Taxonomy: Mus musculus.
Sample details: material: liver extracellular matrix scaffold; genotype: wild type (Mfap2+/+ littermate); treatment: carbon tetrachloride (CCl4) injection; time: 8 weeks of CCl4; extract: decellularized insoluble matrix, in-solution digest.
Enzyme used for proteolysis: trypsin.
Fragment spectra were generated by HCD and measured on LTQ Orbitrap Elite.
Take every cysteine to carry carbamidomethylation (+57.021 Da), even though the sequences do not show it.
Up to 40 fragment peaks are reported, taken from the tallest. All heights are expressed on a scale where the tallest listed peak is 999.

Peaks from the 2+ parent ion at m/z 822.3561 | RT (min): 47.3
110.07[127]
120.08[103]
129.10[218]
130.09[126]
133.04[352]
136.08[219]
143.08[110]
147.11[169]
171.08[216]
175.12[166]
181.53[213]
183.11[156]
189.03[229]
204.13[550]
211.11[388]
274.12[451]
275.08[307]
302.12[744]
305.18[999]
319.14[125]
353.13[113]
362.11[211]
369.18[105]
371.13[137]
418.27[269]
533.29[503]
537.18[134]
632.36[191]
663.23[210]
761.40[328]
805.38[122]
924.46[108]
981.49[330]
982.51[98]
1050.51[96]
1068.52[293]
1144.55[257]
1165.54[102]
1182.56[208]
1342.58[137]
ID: [Formyl]-CICNSGYEVDITGK, probability 0.90
Modified residues: formylation on the N-terminus
Chemical formula: C67H106N18O26S2
Theoretical neutral mass: 1642.6967 Da
Precursor mass error: +0.6 ppm
Protein match: Fibrillin-1 (Fbn1, Q61554)
Residues: 750-763
Species: Mus musculus
Precursor neutral mass: 1642.698 Da
Residues the ladder does not order: none
Peak identities: y(3) at 305.18, b(2) at 302.12, y(2) at 204.13, y(5) at 533.29, a(2) at 274.12, imm C(cam) at 133.04, y(9) at 981.49, y(7) at 761.40, internal CN at 275.08, y(10) at 1068.52, y(4) at 418.27, b(1) at 189.03, imm Y at 136.08, y(1)-H2O at 129.10, internal CNS at 362.11, b(5) at 663.23, y(11) at 1182.56, y(6) at 632.36, y(1) at 147.11, y(12) at 1342.58, y(1)-NH3 at 130.09, y(8) at 924.46, y(11)-NH3 at 1165.54, y(10)-H2O at 1050.51